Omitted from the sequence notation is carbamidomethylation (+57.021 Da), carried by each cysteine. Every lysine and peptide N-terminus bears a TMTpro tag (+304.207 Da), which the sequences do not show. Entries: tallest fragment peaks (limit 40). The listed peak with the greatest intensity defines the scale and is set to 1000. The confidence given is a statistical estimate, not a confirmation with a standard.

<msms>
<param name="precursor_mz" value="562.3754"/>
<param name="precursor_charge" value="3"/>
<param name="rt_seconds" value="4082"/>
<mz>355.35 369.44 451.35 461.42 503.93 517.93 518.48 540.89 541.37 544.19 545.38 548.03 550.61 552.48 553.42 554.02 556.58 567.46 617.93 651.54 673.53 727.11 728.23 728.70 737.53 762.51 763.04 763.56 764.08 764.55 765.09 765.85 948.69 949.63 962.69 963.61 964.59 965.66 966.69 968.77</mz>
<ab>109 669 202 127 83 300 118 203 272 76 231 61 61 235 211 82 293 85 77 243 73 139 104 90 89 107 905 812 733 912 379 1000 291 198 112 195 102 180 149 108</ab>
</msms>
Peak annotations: 369.44 b1++, 451.35 y1, 461.42 b3++, 517.93 b4++, 552.48 y2, 556.58 parent-H2O+++, 567.46 b5++, 617.93 b6++, 651.54 y3, 737.53 b1, 764.55 y4, 948.69 y6, 949.63 y6 isotope
First choice: KPSIVTK (prob. 0.99)
Formula: C59[13C]21H140N12[15N]6O19; Theoretical neutral mass: 1684.1069 Da; Precursor mass error: -1.5 ppm; Bonds covered: 5 of 6; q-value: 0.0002; Protein: Transcriptional regulator ATRX (ATRX, P46100); Protein positions: 82-88; Neutral mass: 1684.104 Da; Residues whose order the peaks leave open: P2-S3

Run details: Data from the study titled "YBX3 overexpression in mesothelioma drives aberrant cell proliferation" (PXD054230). Organism(s): Homo sapiens. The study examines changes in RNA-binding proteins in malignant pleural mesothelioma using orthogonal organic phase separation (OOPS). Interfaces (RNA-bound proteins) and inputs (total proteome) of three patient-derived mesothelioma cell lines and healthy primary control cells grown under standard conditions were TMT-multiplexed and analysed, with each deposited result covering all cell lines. The protein sample was treated with trypsin for digestion. These are CID spectra acquired on Orbitrap Fusion Lumos. Fragment masses are of low resolution, good to about 0.5 m/z.